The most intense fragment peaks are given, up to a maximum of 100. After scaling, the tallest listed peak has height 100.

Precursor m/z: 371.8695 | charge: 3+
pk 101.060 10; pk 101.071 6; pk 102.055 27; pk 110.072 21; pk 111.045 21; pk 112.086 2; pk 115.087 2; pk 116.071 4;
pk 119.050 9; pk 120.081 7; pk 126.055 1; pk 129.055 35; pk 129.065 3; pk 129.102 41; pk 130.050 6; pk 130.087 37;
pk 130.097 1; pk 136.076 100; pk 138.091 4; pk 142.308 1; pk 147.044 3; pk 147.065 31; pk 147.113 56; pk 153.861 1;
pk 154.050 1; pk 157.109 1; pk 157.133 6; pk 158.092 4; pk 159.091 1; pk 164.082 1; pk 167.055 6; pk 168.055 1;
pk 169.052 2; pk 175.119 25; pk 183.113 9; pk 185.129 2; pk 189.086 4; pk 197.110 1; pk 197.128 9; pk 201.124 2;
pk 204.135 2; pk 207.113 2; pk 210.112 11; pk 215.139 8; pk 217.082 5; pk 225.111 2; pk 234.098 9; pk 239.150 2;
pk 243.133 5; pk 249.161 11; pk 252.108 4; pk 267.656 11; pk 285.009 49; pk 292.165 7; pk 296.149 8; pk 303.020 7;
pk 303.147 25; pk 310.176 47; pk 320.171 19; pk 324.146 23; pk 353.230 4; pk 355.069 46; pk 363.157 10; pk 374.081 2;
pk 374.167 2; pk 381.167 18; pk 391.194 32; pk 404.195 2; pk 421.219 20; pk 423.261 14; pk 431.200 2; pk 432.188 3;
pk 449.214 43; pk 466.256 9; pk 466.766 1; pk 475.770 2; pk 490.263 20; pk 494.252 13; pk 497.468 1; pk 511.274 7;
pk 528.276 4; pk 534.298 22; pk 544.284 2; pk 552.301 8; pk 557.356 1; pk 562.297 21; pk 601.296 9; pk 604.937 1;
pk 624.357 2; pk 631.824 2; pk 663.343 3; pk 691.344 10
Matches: {"YRELELYK": "high"}
Mods: none | Calculated monoisotopic mass: 1112.5866 Da | Mass error: +0.1 ppm | Share of listed intensity explained: 47% | Taxon: Bacillus subtilis | Observed mass: 1112.587 Da | Order taken from the database: none
Peak annotations:
147.113,y1
310.176,y2
423.261,y3
552.301,y4
475.770,y7^2
320.171,b2
449.214,b3
225.111,b3^2
562.297,b4
691.344,b5
129.102,y1-H2O
130.087,y1-NH3
292.165,y2-H2O
534.298,y4-H2O
466.766,y7-H2O^2
303.147,b2-NH3
431.200,b3-H2O
432.188,b3-NH3
544.284,b4-H2O
421.219,a3
663.343,a5
528.276,int. RELE
102.055,imm E
112.086,imm R-NH3
136.076,imm Y

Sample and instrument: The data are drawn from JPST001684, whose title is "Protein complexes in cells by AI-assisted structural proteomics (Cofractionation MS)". Sample source (organism): Bacillus subtilis subsp. subtilis str. 168. Sample conditions: strain: 168. Digestion protease: trypsin. Spectra were acquired on Q Exactive.